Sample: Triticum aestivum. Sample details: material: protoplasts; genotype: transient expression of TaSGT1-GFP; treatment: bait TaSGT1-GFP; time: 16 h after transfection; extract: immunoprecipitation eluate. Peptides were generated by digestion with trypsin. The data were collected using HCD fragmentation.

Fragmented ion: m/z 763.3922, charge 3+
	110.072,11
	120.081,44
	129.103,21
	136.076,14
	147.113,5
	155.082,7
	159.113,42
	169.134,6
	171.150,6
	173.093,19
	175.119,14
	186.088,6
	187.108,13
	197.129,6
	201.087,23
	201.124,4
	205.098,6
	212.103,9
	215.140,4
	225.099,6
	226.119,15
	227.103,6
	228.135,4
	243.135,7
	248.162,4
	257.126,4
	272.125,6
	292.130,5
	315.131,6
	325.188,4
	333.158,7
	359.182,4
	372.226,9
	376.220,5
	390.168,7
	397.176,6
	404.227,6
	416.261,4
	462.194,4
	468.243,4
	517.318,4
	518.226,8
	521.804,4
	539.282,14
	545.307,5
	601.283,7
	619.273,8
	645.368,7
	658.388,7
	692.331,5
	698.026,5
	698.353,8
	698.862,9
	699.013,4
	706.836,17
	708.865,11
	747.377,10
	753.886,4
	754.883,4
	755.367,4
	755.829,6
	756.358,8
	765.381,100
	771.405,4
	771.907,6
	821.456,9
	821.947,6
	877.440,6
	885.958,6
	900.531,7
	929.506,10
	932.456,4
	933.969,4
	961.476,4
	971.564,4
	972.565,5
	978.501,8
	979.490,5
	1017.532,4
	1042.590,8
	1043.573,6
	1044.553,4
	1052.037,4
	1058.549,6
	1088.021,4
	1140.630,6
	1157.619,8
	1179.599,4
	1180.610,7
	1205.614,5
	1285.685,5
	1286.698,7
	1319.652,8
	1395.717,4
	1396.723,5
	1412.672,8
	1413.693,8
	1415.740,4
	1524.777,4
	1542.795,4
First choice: SVFGQEVQQQDAANKLEQLR
Posterior probability: 99%
Molecular formula: C97H158N30O34
Mass error: -0.4 ppm
Backbone bonds with an ion: 11 of 19
Matched peaks:
120.081,imm(F)
159.113,a2
175.119,y1
187.108,b2
257.126,int(AAN)
315.131,int(GQE)
333.158,int(FGQ)
416.261,y3
521.804,y9++
545.307,y4
658.388,y5
698.862,y12-NH3++
747.377,b7
771.405,y13++
771.907,y13++ M+1
900.531,y7
971.564,y8
972.565,y8 M+1
1042.590,y9
1157.619,y10
1285.685,y11
1286.698,y11 M+1
1395.717,y12-H2O
1396.723,y12-NH3
1524.777,y13-NH3